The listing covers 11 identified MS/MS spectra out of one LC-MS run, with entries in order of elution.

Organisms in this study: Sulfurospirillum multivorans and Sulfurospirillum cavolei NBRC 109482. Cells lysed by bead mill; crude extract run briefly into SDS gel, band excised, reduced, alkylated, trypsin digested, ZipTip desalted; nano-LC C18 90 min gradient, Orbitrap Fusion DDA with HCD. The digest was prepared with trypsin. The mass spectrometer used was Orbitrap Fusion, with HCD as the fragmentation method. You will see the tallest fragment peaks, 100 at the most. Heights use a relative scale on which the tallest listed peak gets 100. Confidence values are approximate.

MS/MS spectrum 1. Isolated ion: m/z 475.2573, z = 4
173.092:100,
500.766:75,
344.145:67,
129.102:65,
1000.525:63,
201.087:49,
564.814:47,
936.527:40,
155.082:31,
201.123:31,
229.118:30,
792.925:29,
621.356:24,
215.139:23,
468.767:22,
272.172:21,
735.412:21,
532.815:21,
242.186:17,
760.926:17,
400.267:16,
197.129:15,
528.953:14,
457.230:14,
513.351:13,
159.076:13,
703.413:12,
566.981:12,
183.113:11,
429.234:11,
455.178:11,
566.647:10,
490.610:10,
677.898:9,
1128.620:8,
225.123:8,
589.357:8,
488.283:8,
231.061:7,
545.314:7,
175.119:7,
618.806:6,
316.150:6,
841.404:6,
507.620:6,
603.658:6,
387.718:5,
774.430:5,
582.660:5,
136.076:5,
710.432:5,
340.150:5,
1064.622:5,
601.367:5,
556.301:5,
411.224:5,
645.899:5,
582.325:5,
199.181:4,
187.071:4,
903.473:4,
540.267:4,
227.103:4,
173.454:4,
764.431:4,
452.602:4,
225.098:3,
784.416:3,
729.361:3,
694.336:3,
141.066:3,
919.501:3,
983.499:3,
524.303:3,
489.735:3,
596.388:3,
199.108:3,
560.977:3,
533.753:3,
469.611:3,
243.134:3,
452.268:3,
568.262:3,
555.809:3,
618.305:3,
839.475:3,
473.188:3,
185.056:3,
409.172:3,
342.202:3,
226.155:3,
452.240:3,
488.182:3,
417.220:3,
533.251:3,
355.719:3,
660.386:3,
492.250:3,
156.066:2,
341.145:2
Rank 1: AELDDIIKPENM(ox)IKPR
Certainty: confident
Other contenders: n/a
Formula: C82H140N22O27S
Calculated mass: 1896.9979 Da
Matched intensity: 76%
Ion assignments:
173.09	a2
175.12	y1
199.11	internal PE-CO
201.09	b2
201.12	internal LD-CO
215.14	internal EL-CO
225.12	internal EL-H2O
226.16	internal KP
227.10	internal PE
229.12	internal LD
231.06	internal DD
242.19	internal IK
243.13	internal EL
272.17	y2
341.15	internal PEN
342.20	internal DII
344.15	internal LDD
355.72	y6-CH4SO++
387.72	y6++
400.27	y3
452.24	y7++
452.27	y11+++
452.60	y11+++ iso1
457.23	internal LDDI
468.77	y8-CH4SO++
473.19	internal ELDD
488.18	internal PENM(ox)
490.61	y12+++
492.25	y8-NH3++
500.77	y8++
513.35	y4
528.95	y13+++
532.82	y9-CH4SO++
555.81	y9-H2O++
556.30	y9-NH3++
564.81	y9++
566.65	y14+++
566.98	y14+++ iso1
589.36	y10-CH4SO++
596.39	y5-CH4SO
621.36	y10++
645.90	y11-CH4SO++
660.39	y5
677.90	y11++
703.41	y12-CH4SO++
710.43	y6-CH4SO
729.36	internal PENM(ox)IK
735.41	y12++
760.93	y13-CH4SO++
774.43	y6
784.42	y13-NH3++
792.93	y13++
839.48	y7-CH4SO
903.47	y7
936.53	y8-CH4SO
983.50	y8-NH3
1000.53	y8
1064.62	y9-CH4SO
1128.62	y9

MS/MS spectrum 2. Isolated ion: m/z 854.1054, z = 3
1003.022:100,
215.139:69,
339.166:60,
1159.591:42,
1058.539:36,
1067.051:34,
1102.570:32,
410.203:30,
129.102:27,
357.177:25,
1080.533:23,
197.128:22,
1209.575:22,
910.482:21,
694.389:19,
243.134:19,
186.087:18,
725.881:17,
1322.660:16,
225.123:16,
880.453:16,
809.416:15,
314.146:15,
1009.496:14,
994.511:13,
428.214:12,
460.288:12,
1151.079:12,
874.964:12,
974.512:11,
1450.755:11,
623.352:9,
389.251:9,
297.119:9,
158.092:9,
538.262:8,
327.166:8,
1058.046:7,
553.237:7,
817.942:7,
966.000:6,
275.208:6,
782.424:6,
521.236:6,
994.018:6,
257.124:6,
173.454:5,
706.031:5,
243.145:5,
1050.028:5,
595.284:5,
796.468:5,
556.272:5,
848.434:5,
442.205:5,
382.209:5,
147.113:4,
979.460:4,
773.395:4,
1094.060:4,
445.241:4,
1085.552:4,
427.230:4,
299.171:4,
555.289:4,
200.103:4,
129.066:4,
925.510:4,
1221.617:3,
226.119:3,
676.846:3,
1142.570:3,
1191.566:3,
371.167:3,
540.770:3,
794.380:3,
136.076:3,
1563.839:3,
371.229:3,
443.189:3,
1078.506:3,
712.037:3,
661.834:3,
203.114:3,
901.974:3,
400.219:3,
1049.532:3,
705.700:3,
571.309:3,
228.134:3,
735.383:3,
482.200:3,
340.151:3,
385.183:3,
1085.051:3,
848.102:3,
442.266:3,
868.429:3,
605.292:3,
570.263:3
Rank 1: EINAQGQANAIKIEAEADAYANKK
Certainty: confident
Other contenders: n/a
Formula: C109H178N32O39
Calculated mass: 2559.2929 Da
Matched intensity: 87%
Ion assignments:
129.10	y1-H2O
136.08	imm(Y)
147.11	y1
158.09	internal NA-CO
186.09	internal NA
200.10	internal AQ
215.14	a2
225.12	b2-H2O
228.13	internal IN
243.13	b2
243.15	internal NK
257.12	internal AQG
275.21	y2
299.17	internal INA
314.15	internal NAQ
339.17	b3-H2O
340.15	b3-NH3
357.18	b3
371.17	internal NAQG
371.23	internal KIE
385.18	internal AQGQ
389.25	y3
400.22	a4
410.20	b4-H2O
427.23	internal INAQ
428.21	b4
442.27	internal KIEA
460.29	y4
538.26	b5-H2O
540.77	y10++
556.27	b5
595.28	b6-H2O
605.29	y11++
623.35	y5
661.83	y12++
694.39	y6
725.88	y13++
735.38	y21+++
773.40	y22+++
782.42	y14++
794.38	b8-H2O
809.42	y7
817.94	y15++
848.10	precursor-H2O+++
848.43	precursor-NH3+++
874.96	y16++
880.45	y8
901.97	y17-NH3++
910.48	y17++
966.00	y18-NH3++
974.51	y18++
979.46	b10-H2O
994.02	y19-H2O++
994.51	y19-NH3++
1003.02	y19++
1009.50	y9
1058.05	y20-H2O++
1058.54	y20-NH3++
1067.05	y20++
1080.53	y10
1094.06	y21-NH3++
1102.57	y21++
1151.08	y22-NH3++
1159.59	y22++
1191.57	y11-H2O
1209.58	y11
1221.62	b12-NH3
1322.66	y12
1450.76	y13
1563.84	y14

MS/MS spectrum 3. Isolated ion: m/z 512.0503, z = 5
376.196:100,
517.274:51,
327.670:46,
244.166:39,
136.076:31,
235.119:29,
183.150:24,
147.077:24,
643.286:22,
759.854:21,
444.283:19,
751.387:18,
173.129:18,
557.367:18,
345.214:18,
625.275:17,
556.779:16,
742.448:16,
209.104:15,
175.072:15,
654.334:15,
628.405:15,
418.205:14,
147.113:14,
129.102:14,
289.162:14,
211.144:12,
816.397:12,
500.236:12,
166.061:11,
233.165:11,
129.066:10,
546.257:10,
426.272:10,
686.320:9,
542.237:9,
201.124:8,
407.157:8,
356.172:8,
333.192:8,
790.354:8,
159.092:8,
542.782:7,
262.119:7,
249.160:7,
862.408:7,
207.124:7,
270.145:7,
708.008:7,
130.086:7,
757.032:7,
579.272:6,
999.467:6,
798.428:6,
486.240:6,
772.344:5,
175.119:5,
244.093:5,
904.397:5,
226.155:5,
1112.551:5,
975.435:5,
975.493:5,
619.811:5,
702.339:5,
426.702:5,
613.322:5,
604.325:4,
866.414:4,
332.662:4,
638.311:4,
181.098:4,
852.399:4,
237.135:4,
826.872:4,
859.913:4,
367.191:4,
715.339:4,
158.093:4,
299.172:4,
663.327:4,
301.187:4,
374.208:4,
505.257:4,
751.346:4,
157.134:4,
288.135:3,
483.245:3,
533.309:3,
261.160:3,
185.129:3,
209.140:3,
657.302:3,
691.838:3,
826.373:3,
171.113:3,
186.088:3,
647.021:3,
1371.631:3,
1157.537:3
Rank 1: SSLFNTDRIDHLYQDPHVENR
Certainty: confident
Other contenders: n/a
Formula: C110H166N34O37
Calculated mass: 2555.2153 Da
Matched intensity: 36%
Ion assignments:
136.08	imm(Y)
147.08	a2
158.09	y1-NH3
175.07	b2
175.12	y1
270.15	b3-H2O
289.16	y2
327.67	y5++
367.19	y6-H2O++
376.20	y6++
407.16	internal YQD
418.21	y3
517.27	y4
579.27	y9++
654.33	y5
691.84	b12-NH3++
708.01	y17+++
751.39	y6
757.03	y18+++
866.41	y7
1157.54	y9
Likely interfering peptide: AHFGETFNALVTPK [z=3] - y1 147.11, b2 209.10, y2 244.17, y3 345.21, b3 356.17, y4 444.28, b5 542.24, y5 557.37, y6 628.41, b6 643.29, y7 742.45, b7 790.35, b8 904.40, b9 975.44

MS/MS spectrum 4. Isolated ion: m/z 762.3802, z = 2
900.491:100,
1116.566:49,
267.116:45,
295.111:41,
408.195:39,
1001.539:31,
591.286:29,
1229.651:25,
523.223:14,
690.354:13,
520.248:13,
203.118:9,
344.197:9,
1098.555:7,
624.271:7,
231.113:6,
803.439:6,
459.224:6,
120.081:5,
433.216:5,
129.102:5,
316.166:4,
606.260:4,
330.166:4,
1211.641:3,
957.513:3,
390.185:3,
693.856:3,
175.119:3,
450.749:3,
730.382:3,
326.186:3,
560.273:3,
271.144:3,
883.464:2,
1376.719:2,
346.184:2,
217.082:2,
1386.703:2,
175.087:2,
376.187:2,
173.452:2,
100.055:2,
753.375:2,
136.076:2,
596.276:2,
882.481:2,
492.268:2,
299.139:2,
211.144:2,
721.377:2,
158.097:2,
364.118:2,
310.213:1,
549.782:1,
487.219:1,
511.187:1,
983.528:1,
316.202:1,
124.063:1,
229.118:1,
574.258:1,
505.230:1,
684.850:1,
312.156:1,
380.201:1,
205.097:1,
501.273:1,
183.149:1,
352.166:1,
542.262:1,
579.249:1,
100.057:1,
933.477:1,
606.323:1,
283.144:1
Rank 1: M(ox)FLDTPLVASSGNR
Certainty: confident
Other contenders: n/a
Formula: C65H106N18O22S
Calculated mass: 1522.7450 Da
Matched intensity: 89%
Ion assignments:
120.08	imm(F)
175.12	y1
183.15	internal PL-CO
211.14	internal PL
217.08	internal DT
229.12	internal LD
231.11	b2-CH4SO
267.12	a2
295.11	b2
310.21	internal PLV
312.16	internal LDT-H2O
330.17	internal LDT
344.20	b3-CH4SO
346.18	y3
376.19	internal FLD
380.20	a3
390.19	b3-H2O
408.20	b3
433.22	y4
450.75	y9++
459.22	b4-CH4SO
492.27	y10-H2O++
501.27	y10++
520.25	y5
523.22	b4
549.78	y11-H2O++
560.27	b5-CH4SO
574.26	y6-NH3
591.29	y6
596.28	a5
606.26	b5-H2O
606.32	y12-H2O++
624.27	b5
690.35	y7
730.38	precursor-CH4SO++
753.38	precursor-H2O++
803.44	y8
882.48	y9-H2O
883.46	y9-NH3
900.49	y9
933.48	b8
983.53	y10-H2O
1001.54	y10
1098.56	y11-H2O
1116.57	y11
1211.64	y12-H2O
1229.65	y12
1376.72	y13

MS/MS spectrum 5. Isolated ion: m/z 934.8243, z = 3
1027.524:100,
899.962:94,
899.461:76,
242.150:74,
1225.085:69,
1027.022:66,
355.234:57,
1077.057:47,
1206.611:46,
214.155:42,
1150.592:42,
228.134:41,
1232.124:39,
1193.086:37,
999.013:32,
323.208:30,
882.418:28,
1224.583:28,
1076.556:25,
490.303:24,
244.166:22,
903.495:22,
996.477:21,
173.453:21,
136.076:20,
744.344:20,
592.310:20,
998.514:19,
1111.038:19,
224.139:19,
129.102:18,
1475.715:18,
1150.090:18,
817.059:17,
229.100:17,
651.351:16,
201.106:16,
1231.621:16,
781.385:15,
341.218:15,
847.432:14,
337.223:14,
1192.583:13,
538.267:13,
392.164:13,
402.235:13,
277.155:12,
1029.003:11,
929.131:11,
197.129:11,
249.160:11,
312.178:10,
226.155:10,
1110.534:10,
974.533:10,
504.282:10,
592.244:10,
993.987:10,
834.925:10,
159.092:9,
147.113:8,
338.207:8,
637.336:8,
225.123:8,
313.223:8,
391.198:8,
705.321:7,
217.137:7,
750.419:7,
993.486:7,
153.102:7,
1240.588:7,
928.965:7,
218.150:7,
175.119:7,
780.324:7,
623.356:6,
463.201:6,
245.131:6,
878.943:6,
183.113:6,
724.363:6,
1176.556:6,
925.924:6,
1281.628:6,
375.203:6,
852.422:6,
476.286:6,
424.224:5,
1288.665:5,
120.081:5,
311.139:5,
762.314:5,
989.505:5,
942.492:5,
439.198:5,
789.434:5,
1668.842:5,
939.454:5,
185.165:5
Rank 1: GAVIYFVGPTPPKPGDPIGSAGPTTSYR
Certainty: confident
Other contenders: n/a
Formula: C129H196N32O38
Calculated mass: 2801.4388 Da
Matched intensity: 49%
Ion assignments:
120.08	imm(F)
136.08	imm(Y)
175.12	y1
228.13	b3
313.22	a4
323.21	b4-H2O
341.22	b4
391.20	y7++
424.22	internal IYF
476.29	a5
504.28	b5
592.31	internal PPKPGD
623.36	a6
651.35	b6
724.36	y6
750.42	b7
781.39	y7
789.43	b8-H2O
852.42	y8
899.46	y18++
899.96	y18++ iso1
939.45	y9
989.51	y20-H2O++
996.48	y10
998.51	y20++
999.01	y20++ iso1
1027.02	y21++
1027.52	y21++ iso1
1076.56	y22++
1077.06	y22++ iso1
1150.09	y23++
1150.59	y23++ iso1
1206.61	y12
1231.62	y24++
1232.12	y24++ iso1
1475.72	y15

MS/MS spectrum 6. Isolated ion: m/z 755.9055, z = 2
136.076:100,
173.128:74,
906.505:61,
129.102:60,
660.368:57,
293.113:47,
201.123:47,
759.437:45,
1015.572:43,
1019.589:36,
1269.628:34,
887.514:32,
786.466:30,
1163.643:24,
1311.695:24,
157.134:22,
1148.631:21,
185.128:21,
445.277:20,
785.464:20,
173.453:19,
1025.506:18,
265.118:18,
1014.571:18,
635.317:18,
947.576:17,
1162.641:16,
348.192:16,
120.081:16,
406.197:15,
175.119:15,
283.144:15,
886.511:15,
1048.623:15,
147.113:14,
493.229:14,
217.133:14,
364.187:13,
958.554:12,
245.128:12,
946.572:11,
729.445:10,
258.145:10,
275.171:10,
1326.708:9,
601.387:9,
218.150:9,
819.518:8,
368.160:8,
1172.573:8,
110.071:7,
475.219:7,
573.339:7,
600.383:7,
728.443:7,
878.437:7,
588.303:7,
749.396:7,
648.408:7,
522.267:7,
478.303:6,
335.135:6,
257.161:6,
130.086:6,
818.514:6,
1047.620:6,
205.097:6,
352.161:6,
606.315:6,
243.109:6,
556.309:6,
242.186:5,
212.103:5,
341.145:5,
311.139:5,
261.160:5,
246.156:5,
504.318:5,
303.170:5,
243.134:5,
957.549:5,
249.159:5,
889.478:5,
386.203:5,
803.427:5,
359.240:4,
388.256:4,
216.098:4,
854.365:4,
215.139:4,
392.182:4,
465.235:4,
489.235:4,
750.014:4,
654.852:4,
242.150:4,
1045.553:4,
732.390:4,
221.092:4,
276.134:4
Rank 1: LKPFFENIAFER
Certainty: probable
Other contenders: n/a
Formula: C73H107N17O18
Calculated mass: 1509.7980 Da
Matched intensity: 9%
Ion assignments:
120.08	imm(F)
175.12	y1
242.19	b2
522.27	y4
635.32	y10++
749.40	y6
878.44	y7
1025.51	y8
1172.57	y9
1269.63	y10

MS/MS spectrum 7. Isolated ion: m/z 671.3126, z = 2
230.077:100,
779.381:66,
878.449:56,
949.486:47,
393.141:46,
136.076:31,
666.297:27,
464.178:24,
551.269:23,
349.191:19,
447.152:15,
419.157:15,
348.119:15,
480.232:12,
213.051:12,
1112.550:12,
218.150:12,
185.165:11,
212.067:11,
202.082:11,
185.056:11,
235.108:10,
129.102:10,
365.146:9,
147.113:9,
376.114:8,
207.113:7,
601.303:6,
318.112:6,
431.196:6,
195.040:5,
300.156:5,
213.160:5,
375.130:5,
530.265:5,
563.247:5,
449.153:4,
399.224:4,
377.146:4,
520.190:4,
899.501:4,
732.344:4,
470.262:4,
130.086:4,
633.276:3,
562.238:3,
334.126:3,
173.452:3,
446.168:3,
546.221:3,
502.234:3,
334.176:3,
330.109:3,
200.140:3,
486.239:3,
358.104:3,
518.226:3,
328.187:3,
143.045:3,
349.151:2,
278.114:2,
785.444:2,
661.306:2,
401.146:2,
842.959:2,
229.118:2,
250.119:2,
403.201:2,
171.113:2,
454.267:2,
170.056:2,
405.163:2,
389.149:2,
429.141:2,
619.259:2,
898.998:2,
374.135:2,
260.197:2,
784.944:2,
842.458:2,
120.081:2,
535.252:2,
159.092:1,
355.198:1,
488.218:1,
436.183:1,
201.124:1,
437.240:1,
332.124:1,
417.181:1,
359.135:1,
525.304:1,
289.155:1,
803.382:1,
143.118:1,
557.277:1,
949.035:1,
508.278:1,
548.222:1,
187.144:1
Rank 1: DNYAVLDAMMAK
Certainty: confident
Other contenders: n/a
Formula: C57H92N14O19S2
Calculated mass: 1340.6105 Da
Matched intensity: 81%
Ion assignments:
129.10	y1-H2O
130.09	y1-NH3
136.08	imm(Y)
143.12	internal AV-CO
147.11	y1
171.11	internal AV
185.17	internal VL-CO
200.14	y2-H2O
201.12	y2-NH3
202.08	a2
207.11	internal YA-CO
212.07	b2-H2O
213.05	b2-NH3
213.16	internal VL
218.15	y2
229.12	internal LD
230.08	b2
235.11	internal YA
250.12	internal NY-CO
278.11	internal NY
300.16	internal LDA
318.11	internal DAM
328.19	internal VLD
334.13	internal AMM
334.18	internal YAV
349.15	internal NYA
349.19	y3
365.15	a3
375.13	b3-H2O
376.11	b3-NH3
393.14	b3
399.22	internal AVLD
405.16	internal AMMA
431.20	internal LDAM
436.18	a4
446.17	b4-H2O
447.15	b4-NH3
449.15	internal DAMM
464.18	b4
480.23	y4
535.25	a5
546.22	b5-NH3
551.27	y5
563.25	b5
666.30	y6
779.38	y7
878.45	y8
949.49	y9
1112.55	y10

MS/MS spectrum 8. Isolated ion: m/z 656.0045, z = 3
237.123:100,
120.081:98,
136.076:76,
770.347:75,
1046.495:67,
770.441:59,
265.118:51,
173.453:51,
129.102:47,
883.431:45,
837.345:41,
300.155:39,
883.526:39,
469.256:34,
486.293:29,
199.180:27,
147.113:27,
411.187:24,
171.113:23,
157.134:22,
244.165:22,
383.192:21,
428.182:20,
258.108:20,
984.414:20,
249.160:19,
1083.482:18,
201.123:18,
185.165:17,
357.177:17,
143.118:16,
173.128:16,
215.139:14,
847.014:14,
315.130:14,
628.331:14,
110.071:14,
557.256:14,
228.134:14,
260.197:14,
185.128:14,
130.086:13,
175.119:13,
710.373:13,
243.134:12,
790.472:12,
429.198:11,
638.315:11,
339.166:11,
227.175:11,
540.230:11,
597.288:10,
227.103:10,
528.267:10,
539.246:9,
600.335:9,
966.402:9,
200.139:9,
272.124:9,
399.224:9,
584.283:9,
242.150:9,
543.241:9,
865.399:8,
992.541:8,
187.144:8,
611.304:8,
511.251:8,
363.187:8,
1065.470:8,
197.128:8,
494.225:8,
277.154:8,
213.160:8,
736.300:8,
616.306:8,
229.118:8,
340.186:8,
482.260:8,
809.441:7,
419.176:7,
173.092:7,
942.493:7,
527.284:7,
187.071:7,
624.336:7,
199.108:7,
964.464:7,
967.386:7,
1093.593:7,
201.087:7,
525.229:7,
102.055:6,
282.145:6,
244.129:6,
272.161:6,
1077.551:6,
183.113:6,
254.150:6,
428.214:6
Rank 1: TPVM(ox)YNDFVIIGNPELK
Certainty: confident
Other contenders: n/a
Formula: C90H140N20O27S
Calculated mass: 1964.9918 Da
Matched intensity: 31%
Ion assignments:
102.06	imm(E)
120.08	imm(F)
129.10	y1-H2O
130.09	y1-NH3
136.08	imm(Y)
147.11	y1
171.11	a2
199.11	b2
260.20	y2
340.19	internal PEL
486.29	y4
600.34	y5
736.30	internal PVM(ox)YND
770.44	y7
837.35	b7
883.53	y8
966.40	b8-H2O
967.39	b8-NH3
984.41	b8
1065.47	b9-H2O
1083.48	b9

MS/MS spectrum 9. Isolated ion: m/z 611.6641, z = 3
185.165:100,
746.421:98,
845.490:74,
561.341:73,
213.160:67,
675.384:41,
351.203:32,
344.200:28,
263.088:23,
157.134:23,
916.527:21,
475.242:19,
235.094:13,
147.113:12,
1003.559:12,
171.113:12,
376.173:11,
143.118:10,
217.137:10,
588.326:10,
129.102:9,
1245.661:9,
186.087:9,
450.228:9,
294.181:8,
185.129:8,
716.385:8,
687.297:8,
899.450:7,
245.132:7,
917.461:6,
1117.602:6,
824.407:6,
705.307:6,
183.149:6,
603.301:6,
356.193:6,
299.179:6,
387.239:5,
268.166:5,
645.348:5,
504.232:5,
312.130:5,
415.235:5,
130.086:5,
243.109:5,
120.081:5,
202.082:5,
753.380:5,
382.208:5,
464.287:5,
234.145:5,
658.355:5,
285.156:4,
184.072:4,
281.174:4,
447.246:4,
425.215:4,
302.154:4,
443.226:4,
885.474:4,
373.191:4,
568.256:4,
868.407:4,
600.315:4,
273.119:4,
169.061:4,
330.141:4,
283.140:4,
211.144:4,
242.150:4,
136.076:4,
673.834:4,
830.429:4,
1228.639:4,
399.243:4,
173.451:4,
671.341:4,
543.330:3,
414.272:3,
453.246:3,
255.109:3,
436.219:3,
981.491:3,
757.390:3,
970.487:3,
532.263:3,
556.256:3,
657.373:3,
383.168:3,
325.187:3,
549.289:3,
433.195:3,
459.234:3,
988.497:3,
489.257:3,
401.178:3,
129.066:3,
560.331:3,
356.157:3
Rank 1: VIMMIGANSAVANPIGFK
Certainty: confident
Other contenders: n/a
Formula: C82H137N21O22S2
Calculated mass: 1831.9688 Da
Matched intensity: 83%
Ion assignments:
120.08	imm(F)
129.07	internal GA
129.10	y1-H2O
130.09	y1-NH3
143.12	internal IG-CO
147.11	y1
171.11	internal IG
183.15	internal PI-CO
184.07	internal NS-H2O
185.17	a2
186.09	internal AN
202.08	internal NS
211.14	internal PI
213.16	b2
217.14	internal IM-CO
235.09	internal MM-CO
242.15	internal IGA
243.11	internal GAN
245.13	internal IM
255.11	internal ANS-H2O
263.09	internal MM
268.17	internal PIG
273.12	internal ANS
281.17	y5++
283.14	internal ANP
285.16	internal VAN
294.18	y2
302.15	internal MIG
325.19	internal NPI
330.14	internal GANS
344.20	b3
351.20	y3
356.19	internal IGAN
373.19	internal MIGA
376.17	internal IMM
382.21	internal VANP
415.24	internal PIGF
433.20	internal MMIG
447.25	a4
464.29	y4
475.24	b4
489.26	internal IMMI
560.33	a5
561.34	y5
588.33	b5
645.35	b6
658.36	y6-NH3
675.38	y6
716.39	b7
746.42	y7
830.43	b8
845.49	y8
899.45	b9-H2O
916.53	y9
917.46	b9
970.49	b10-H2O
988.50	b10
1003.56	y10
1117.60	y11
1228.64	y13-NH3
1245.66	y13

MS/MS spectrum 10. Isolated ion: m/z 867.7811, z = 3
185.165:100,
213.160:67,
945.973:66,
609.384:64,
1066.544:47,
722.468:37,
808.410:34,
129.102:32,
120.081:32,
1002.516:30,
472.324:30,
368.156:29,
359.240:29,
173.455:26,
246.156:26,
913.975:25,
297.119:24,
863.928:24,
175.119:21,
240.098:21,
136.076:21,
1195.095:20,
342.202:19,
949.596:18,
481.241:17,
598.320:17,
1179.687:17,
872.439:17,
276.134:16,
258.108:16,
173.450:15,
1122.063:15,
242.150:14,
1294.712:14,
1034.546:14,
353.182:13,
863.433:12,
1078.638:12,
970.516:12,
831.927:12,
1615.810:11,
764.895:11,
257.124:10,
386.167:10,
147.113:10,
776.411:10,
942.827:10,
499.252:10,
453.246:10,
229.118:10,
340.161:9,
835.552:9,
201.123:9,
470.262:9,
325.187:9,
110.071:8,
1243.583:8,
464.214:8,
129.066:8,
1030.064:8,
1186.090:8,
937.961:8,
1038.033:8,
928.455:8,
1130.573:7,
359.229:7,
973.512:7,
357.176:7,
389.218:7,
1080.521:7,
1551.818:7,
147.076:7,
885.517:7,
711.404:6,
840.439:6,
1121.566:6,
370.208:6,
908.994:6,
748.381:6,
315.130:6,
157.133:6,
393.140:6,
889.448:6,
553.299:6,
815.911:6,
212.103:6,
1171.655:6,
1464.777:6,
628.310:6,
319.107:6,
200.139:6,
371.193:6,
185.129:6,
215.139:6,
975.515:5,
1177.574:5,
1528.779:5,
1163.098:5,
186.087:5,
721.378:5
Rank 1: LVEQGAIFQSSM(ox)DTENIIHLIAR
Certainty: confident
Other contenders: n/a
Formula: C113H185N31O37S
Calculated mass: 2600.3268 Da
Matched intensity: 75%
Ion assignments:
110.07	imm(H)
120.08	imm(F)
129.07	internal GA
157.13	internal AI-CO
175.12	y1
185.13	internal AI
185.17	a2
186.09	internal QG
201.12	internal VE-CO
213.16	b2
229.12	internal VE
240.10	internal EQ-H2O
242.15	internal GAI
246.16	y2
257.12	internal QGA
258.11	internal EQ
276.13	internal FQ
297.12	internal EQG-H2O
315.13	internal EQG
342.20	b3
357.18	internal VEQ
359.24	y3
370.21	internal QGAI
386.17	internal EQGA
389.22	internal IFQ
470.26	b4
472.32	y4
598.32	b6
609.38	y5
711.40	b7
721.38	y12++
722.47	y6
764.90	y13++
776.41	y14-CH4SO++
808.41	y14++
835.55	y7
840.44	y15-CH4SO++
863.43	y15-H2O++
863.93	y15-NH3++
872.44	y15++
913.98	y16-CH4SO++
945.97	y16++
949.60	y8
970.52	y17-CH4SO++
1002.52	y17++
1034.55	y19-CH4SO++
1038.03	y18++
1066.54	y19++
1078.64	y9
1121.57	y20-H2O++
1122.06	b20++
1130.57	y20++
1163.10	y21-CH4SO++
1179.69	y10
1186.09	y21-H2O++
1195.10	y21++
1294.71	y11
1464.78	y13-CH4SO
1528.78	y13
1551.82	y14-CH4SO
1615.81	y14

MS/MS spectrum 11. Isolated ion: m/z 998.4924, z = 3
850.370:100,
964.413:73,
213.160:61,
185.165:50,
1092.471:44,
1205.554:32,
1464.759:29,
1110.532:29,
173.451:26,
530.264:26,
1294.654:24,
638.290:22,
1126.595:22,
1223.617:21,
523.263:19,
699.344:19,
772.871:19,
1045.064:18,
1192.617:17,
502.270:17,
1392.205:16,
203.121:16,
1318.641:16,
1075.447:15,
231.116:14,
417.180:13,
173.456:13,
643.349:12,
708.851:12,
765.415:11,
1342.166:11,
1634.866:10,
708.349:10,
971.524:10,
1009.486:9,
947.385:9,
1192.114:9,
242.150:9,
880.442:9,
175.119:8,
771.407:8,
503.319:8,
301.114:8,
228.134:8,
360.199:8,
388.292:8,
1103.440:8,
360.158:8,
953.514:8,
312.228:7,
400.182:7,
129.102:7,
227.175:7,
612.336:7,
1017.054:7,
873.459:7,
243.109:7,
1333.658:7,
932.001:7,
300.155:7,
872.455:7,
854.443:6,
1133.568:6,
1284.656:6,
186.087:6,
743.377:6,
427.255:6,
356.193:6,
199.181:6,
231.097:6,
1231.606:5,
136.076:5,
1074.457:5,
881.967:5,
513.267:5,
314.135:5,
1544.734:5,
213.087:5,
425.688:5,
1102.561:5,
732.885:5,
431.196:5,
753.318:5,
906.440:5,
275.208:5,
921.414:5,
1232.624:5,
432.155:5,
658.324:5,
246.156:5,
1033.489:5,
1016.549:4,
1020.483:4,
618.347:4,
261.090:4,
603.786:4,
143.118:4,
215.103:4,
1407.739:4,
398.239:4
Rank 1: MVEGIIQTVMETTEILLQNPDDYNAR
Certainty: confident
Other contenders: n/a
Formula: C128H209N33O45S2
Calculated mass: 2992.4522 Da
Matched intensity: 48%
Ion assignments:
136.08	imm(Y)
175.12	y1
186.09	internal NA
199.18	internal II-CO
203.12	a2
213.09	internal PD
227.18	internal II
231.10	internal ET
231.12	b2
242.15	internal IQ
243.11	internal QN
246.16	y2
261.09	internal ME
300.16	internal EGI
356.19	internal LQN
360.16	b3
360.20	y3
417.18	b4
425.69	y7++
502.27	a5
523.26	y4
530.26	b5
638.29	y5
643.35	b6
753.32	y6
771.41	b7
850.37	y7
854.44	b8-H2O
872.46	b8
873.46	b8 iso1
947.39	y8-NH3
953.51	b9-H2O
964.41	y8
971.52	b9
1074.46	y9-H2O
1075.45	y9-NH3
1092.47	y9
1102.56	b10
1205.55	y10
1231.61	b11
1318.64	y11
1544.73	b14-H2O